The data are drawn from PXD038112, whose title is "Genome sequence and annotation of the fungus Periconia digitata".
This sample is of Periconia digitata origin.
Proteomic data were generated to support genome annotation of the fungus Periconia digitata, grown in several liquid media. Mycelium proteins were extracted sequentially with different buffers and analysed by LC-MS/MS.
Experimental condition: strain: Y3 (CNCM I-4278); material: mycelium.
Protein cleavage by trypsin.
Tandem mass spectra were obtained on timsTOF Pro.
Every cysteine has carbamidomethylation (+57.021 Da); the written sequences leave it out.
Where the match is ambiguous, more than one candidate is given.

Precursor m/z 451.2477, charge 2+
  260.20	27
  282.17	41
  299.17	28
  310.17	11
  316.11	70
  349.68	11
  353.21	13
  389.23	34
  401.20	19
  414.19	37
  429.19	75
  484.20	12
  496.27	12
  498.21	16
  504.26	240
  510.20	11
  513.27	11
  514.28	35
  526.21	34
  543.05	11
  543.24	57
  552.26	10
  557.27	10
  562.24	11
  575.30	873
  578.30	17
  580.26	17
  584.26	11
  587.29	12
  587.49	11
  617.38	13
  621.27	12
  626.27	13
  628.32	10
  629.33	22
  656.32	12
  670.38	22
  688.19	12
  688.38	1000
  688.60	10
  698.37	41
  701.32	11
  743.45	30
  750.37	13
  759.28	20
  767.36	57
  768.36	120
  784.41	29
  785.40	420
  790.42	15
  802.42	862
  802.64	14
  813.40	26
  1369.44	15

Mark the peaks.
y2 = 260.20 | y3 = 389.23 | y4 = 504.26 | y5 = 575.30 | y6 = 688.38 | y7 = 802.42 | b5 = 513.27 | y6-H2O = 670.38 | y7-H2O = 784.41 | y7-NH3 = 785.40 | b3-NH3 = 310.17 | ADE internal = 316.11 | IADE internal = 429.19

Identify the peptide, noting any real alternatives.
VNIADELK
Probability: 99%